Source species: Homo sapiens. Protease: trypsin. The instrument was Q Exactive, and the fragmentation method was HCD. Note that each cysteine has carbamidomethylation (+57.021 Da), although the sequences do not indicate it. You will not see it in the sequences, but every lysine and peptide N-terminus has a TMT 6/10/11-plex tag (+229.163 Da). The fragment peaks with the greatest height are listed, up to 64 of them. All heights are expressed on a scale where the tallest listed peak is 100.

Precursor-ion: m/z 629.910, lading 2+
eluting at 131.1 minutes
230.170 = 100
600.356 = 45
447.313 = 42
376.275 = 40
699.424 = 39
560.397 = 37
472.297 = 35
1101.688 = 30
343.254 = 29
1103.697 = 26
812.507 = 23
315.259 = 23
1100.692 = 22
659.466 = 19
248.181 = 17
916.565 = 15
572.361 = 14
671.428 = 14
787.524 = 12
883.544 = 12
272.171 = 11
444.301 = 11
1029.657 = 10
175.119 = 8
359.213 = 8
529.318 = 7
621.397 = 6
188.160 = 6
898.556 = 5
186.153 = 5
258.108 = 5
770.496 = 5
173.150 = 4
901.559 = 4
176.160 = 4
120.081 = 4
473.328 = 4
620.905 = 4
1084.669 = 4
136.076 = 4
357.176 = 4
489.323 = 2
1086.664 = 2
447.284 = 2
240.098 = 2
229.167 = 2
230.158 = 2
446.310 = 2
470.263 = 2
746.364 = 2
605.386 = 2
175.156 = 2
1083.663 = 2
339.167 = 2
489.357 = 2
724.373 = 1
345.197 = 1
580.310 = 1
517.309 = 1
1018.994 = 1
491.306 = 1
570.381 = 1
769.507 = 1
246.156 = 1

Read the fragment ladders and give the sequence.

A precursor at m/z 629.910 with charge 2+ means a neutral mass of 1257.805 Da.

y ladder (C-terminus first), start = water + proton (19.018):
y1 376.275: +357.257 = K(+229.16)
y2 447.313: +71.038 = A
y3 560.397: +113.084 = L/I
y4 659.466: +99.069 = V
y5 787.524: +128.058 = Q
y6 916.565: +129.041 = E
What remains between the final y ion and the whole peptide (MH+)? 342.25 = L/I with the terminal +229.16

Stepping through the b ions from the N-terminus, beginning from a proton (1.007):
b1 343.254: +342.247 = L/I with the terminal +229.16
b2 472.297: +129.043 = E
b3 600.356: +128.059 = Q
b4 699.424: +99.068 = V
b5 812.507: +113.083 = L/I
b6 883.544: +71.037 = A
The last b ion falls 357.26 short of MH+ minus water, which corresponds to K(+229.16)

The peptide LEQVIAK is the match, with a theoretical mass of 1257.806 Da. The masses do not tell L from I, so that choice is not read from the ladders.

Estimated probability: 0.98
Peak labels:
y1: 376.275
y2: 447.313
y3: 560.397
y4: 659.466
y5: 787.524
y6: 916.565
b1: 343.254
b2: 472.297
b3: 600.356
b4: 699.424
b5: 812.507
b6: 883.544
y5-NH3: 770.496
y6-H2O: 898.556
a1: 315.259
a2: 444.301
a3: 572.361
a4: 671.428
parent-H2O++: 620.905
parent-NH3++: 621.397
int(EQ-H2O): 240.098
int(EQ): 258.108
int(EQV-H2O): 339.167
int(EQV): 357.176
int(EQVI): 470.263
cleaved tag: 230.170